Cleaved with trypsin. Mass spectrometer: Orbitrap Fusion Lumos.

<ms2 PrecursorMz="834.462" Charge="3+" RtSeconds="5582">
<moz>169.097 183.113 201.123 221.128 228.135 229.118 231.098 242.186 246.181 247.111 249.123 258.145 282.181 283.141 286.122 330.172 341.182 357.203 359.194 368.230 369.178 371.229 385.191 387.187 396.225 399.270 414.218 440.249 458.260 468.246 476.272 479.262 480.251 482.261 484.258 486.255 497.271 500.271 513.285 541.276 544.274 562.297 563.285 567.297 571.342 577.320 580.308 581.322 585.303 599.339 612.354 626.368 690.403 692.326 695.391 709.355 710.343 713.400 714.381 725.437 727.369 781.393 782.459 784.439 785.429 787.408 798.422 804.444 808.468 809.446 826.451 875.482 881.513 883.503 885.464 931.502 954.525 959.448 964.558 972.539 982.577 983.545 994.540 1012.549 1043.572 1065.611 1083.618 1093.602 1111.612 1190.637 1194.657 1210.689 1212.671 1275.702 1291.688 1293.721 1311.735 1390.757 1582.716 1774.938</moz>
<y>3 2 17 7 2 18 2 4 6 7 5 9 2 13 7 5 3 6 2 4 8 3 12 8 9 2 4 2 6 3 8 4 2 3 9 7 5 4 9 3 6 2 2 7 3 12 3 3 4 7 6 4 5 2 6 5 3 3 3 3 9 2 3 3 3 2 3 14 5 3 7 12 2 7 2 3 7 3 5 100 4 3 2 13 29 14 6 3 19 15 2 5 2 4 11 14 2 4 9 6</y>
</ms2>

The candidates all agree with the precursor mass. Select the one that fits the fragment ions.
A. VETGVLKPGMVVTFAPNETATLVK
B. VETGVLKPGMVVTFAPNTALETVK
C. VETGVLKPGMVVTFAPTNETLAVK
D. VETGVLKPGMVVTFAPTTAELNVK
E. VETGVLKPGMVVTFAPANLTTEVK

Which one? E, VETGVLKPGMVVTFAPANLTTEVK. Matches among the b and y ions: 18 for A, 19 for B, 18 for C, 18 for D and 21 for E.

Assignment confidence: firm
Assigned peaks:
ion	m/z
internal AP	169.097
a(2)	201.123
internal TF-CO	221.128
internal NL	228.135
b(2)	229.118
internal ET	231.098
internal LK	242.186
y(2)	246.181
internal TF	249.123
internal TGV	258.145
internal PAN	283.141
internal PGM	286.122
a(4)	359.194
b(4)-H2O	369.178
internal TGVL	371.229
internal PGMV	385.191
b(4)	387.187
internal PANL	396.225
internal KPGM	414.218
y(4)-H2O	458.260
b(5)-H2O	468.246
y(4)	476.272
internal PGMVV	484.258
b(5)	486.255
internal PANLT	497.271
y(10)-H2O²⁺	513.285
a(6)	571.342
y(5)	577.320
internal PGMVVT	585.303
b(6)	599.339
y(6)	690.403
y(7)	804.444
y(8)	875.482
b(9)	881.513
y(9)-H2O	954.525
y(9)	972.539
b(10)-H2O	994.540
b(10)	1012.549
y(10)	1043.572
a(11)	1083.618
b(11)-H2O	1093.602
b(11)	1111.612
y(11)	1190.637
b(12)	1210.689
y(12)	1291.688
b(13)-H2O	1293.721
b(13)	1311.735
y(13)	1390.757
y(17)	1774.938